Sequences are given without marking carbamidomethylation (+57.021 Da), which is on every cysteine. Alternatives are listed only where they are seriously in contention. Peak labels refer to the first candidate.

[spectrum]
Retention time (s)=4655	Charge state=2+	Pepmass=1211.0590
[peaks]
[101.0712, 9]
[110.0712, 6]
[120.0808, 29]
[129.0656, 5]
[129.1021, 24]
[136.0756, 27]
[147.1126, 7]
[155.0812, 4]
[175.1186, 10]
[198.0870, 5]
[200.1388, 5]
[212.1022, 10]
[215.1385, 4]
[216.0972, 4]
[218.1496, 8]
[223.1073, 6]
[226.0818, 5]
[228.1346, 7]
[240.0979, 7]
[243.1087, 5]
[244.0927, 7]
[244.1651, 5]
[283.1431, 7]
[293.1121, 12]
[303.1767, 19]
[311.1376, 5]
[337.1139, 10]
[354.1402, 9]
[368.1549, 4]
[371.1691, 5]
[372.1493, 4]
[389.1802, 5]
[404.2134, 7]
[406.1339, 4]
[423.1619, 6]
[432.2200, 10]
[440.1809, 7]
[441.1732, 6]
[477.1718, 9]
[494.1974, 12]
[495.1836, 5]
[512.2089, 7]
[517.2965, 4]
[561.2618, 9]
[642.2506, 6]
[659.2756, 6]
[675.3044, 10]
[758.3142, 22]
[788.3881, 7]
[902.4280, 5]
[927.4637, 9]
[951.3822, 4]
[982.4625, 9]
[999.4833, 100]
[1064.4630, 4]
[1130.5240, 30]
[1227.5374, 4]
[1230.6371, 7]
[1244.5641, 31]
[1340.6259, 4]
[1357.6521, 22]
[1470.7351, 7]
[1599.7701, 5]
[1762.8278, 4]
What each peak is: -
Match: not identified

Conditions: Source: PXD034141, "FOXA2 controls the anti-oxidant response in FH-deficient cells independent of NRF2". Organism(s): Mus musculus. Sample details: strain: Fh1-/- clone 1 cell line; material: cells; genotype: Fh1 knockout; time: 48 hours culture; extract: RIME immunoprecipitation, on-bead tryptic digest. Protein cleavage by trypsin. The instrument was Q Exactive HF, and the fragmentation method was HCD.